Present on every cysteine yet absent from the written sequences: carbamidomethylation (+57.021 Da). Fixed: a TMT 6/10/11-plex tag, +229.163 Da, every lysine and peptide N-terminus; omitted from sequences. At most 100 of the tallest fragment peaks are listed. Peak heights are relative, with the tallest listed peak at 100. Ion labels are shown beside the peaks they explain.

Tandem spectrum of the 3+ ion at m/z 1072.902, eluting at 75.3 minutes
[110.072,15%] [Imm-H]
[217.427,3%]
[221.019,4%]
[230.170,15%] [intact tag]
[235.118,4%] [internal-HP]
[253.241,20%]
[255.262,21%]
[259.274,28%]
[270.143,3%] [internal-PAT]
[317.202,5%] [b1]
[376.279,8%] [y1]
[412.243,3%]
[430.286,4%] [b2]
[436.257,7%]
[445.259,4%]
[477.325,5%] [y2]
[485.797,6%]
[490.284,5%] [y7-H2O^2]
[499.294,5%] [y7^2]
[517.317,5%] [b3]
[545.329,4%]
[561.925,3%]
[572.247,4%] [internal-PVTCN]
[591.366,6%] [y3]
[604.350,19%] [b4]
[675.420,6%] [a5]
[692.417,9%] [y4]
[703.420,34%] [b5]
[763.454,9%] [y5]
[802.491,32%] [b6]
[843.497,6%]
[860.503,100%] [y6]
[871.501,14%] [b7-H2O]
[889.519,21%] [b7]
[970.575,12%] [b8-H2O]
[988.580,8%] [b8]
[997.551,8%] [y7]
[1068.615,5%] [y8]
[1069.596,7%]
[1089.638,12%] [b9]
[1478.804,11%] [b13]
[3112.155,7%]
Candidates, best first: {"SLSSVVSVTSSSQPVTCNVAHPATNTK": "almost certain"}
PTMs: only the fixed ones
Chemical formula: C130[13C]8H232N36[15N]2O47S
Theoretical neutral mass: 3215.6862 Da
Share of listed intensity explained: 76%
Cleavages seen: 18 of 26
Cleavage: one end was not made by the enzyme
Order not shown by the fragments: S10-Q13, P14-V19

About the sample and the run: Sample from Mus musculus. Cleavage enzyme: trypsin. Data acquired on Orbitrap Exploris 480.